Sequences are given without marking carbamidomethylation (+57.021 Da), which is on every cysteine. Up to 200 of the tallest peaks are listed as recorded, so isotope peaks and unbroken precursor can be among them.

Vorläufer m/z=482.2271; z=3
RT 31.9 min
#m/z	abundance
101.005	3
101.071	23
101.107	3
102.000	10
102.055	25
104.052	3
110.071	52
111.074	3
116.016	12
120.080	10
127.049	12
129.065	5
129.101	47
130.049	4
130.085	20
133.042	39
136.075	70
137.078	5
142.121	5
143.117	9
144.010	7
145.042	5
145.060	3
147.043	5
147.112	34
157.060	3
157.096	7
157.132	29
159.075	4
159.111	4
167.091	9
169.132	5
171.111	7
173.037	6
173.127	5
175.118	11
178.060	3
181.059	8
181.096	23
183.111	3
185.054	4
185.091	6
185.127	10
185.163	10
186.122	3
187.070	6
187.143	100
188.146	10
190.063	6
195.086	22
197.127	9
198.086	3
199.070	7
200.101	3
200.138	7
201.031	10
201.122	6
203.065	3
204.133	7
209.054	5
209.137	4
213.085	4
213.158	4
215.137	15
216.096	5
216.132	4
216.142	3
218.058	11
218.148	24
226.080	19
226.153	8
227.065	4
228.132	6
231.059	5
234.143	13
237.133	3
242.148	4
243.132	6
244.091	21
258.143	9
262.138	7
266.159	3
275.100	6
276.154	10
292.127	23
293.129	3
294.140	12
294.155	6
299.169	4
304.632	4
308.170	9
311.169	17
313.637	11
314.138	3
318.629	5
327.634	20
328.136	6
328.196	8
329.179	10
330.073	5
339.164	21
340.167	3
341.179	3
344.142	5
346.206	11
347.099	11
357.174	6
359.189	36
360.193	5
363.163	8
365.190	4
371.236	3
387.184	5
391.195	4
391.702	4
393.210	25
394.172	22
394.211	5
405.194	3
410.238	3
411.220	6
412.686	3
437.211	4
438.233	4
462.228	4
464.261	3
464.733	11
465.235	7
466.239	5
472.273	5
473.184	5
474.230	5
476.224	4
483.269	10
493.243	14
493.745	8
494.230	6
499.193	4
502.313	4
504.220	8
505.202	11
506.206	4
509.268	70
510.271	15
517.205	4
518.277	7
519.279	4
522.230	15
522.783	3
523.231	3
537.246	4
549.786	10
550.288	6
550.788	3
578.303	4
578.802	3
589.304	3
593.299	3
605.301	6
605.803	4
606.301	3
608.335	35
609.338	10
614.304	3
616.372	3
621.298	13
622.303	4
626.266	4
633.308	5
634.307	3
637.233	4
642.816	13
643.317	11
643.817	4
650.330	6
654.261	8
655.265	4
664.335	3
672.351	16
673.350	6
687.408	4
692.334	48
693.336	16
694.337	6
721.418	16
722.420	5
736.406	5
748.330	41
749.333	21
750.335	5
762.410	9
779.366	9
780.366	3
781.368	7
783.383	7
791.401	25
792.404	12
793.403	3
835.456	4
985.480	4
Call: CGEIGHVAVQCSK
Probability correct: 0.99
Could also be: none
PTMs: only the fixed ones
Formula: C58H97N19O20S2
Error: -0.3 ppm
Bond coverage: 12 of 12
From protein: CCHC-type zinc finger, nucleic acid binding protein a (ZCCHC13, A0A671VZK3)
Residues: 133-145
Observed mass: 1443.659 Da
Identified fragments:
| m/z | ion |
|---|---|
| 147.112 | y1 |
| 234.143 | y2 |
| 394.172 | y3 |
| 522.230 | y4 |
| 621.298 | y5 |
| 692.334 | y6 |
| 791.401 | y7 |
| 464.733 | y8 2+ |
| 985.480 | y9 |
| 493.243 | y9 2+ |
| 549.786 | y10 2+ |
| 614.304 | y11 2+ |
| 642.816 | y12 2+ |
| 218.058 | b2 |
| 347.099 | b3 |
| 517.205 | b5 |
| 654.261 | b6 |
| 327.634 | b6 2+ |
| 412.686 | b8 2+ |
| 129.101 | y1-H2O |
| 130.085 | y1-NH3 |
| 216.132 | y2-H2O |
| 504.220 | y4-H2O |
| 505.202 | y4-NH3 |
| 605.301 | y11-H2O 2+ |
| 499.193 | b5-H2O |
| 318.629 | b6-H2O 2+ |
| 133.042 | a1 |
| 190.063 | a2 |
| 626.266 | a6 |
| 476.224 | prec-H2O 3+ |
| 294.155 | internal-GHV |
| 299.169 | internal-AVQ |
| 308.170 | internal-IGH |
| 365.190 | internal-GHVA |
| 437.211 | internal-EIGH |
| 101.071 | Imm-Q |
| 101.107 | Imm-K |
| 102.055 | Imm-E |
| 110.071 | Imm-H |
| 111.074 | Imm-H isotope |
| 328.136 | b6 2+ isotope |
| 465.235 | y8 2+ isotope |
| 493.745 | y9 2+ isotope |
| 506.206 | y4-NH3 isotope |
| 523.231 | y4 isotope |
| 550.288 | y10 2+ isotope |
| 550.788 | y10 2+ 2nd isotope |
| 605.803 | y11-H2O 2+ isotope |
| 606.301 | y11-H2O 2+ 2nd isotope |
| 622.303 | y5 isotope |
| 643.317 | y12 2+ isotope |
| 643.817 | y12 2+ 2nd isotope |
| 655.265 | b6 isotope |
| 693.336 | y6 isotope |
| 694.337 | y6 2nd isotope |
| 792.404 | y7 isotope |
| 793.403 | y7 2nd isotope |
Likely co-fragmented peptide: ENLVYQAK (2+), giving y2 218.148, b2 244.091, y3 346.206, b3 357.174, y4 509.268, y5 608.335, y6 721.418, y7 835.456

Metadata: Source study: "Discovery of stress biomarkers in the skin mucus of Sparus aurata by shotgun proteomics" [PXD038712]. The sample was obtained from Sparus aurata. The sample: material: skin mucus; treatment: repeated net-handling. Proteins were cut into peptides with trypsin. Which instrument? Q Exactive.